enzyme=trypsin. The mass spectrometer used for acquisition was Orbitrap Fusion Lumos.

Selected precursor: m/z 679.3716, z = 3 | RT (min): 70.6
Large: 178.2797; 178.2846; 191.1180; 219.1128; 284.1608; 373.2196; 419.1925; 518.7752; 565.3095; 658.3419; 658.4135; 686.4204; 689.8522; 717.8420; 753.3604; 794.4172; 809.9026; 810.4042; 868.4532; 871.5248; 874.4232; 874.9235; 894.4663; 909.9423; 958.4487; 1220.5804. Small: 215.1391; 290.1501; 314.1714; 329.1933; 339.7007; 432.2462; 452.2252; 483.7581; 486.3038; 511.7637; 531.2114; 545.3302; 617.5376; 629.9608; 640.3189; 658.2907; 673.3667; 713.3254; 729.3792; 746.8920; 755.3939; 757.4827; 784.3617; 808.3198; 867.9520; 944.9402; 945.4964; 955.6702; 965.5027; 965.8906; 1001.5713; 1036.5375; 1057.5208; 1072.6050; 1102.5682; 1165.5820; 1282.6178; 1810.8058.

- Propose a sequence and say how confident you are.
  - HSNIILTDAAENVIIDGLK, 99%

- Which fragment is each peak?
  b6^2: 339.7007
y4: 432.2462
b4: 452.2252
b10^2: 518.7752
y5: 545.3302
b5: 565.3095
b12^2: 640.3189
y6: 658.4135
p-H2O^3: 673.3667
b13^2: 689.8522
y7: 757.4827
b15-NH3^2: 794.4172
y8: 871.5248
b8: 894.4663
b18^2: 945.4964
b9: 965.5027
b10: 1036.5375
b11: 1165.5820

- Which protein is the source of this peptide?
  Rqc2 homolog RqcH (rqcH, O34693), residues 126 to 144.

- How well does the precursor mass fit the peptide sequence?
  Calc. m/z 679.3723, error -1.0 ppm.

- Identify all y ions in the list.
  y4, y5, y6, y7 and y8.

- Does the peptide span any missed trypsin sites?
  There are none.